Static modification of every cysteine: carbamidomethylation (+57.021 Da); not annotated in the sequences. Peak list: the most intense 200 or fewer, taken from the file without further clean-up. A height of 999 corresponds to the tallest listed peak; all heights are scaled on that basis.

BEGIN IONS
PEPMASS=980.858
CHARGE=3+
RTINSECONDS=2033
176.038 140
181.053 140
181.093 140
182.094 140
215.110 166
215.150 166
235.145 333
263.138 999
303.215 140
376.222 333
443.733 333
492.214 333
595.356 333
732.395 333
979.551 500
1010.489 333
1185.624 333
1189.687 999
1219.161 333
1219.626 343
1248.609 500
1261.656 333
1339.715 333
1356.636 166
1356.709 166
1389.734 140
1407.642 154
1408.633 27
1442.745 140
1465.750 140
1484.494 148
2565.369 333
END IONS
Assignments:
| m/z | ion |
|---|---|
| 235.15 | a2 |
| 263.14 | b2 |
| 376.22 | b3 |
| 595.36 | y11 2+ |
| 732.40 | b7 |
| 1189.69 | y11 |
| 1219.16 | y22 2+ |
| 1339.72 | y25 2+ |
| 2565.37 | y24 |
Proposed sequence: YVLGADISGYKVEQVEPISEFSLVAVK, 0.60

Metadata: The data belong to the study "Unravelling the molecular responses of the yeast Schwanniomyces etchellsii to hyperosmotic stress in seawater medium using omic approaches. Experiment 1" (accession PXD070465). Proteolytic enzyme: trypsin. Data were collected on TripleTOF 6600+.